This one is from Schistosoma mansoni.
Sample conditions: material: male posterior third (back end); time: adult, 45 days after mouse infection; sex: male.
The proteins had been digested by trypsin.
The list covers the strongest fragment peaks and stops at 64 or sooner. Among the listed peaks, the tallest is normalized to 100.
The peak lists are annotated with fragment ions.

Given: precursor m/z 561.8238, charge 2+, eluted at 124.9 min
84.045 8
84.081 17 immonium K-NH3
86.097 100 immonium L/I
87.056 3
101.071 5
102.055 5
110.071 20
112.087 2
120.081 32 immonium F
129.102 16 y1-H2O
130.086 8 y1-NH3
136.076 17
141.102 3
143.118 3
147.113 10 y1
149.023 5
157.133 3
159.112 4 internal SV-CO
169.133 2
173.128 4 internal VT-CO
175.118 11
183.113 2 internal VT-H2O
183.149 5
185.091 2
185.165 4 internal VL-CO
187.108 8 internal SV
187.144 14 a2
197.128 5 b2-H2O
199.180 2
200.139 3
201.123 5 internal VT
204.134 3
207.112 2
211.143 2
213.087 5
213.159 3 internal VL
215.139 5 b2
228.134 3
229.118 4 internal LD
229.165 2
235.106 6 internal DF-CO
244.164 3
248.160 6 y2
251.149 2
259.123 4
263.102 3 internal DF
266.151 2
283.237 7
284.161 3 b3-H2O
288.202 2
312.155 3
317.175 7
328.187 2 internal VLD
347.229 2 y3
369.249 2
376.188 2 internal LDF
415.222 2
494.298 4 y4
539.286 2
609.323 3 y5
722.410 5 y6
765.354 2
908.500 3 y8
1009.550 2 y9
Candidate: ITSVLDFVTK
Confidence in the match: 99%
Modifications: none; Formula: C52H87N11O16; Theoretical neutral mass: 1121.6332 Da; Error: -0.2 ppm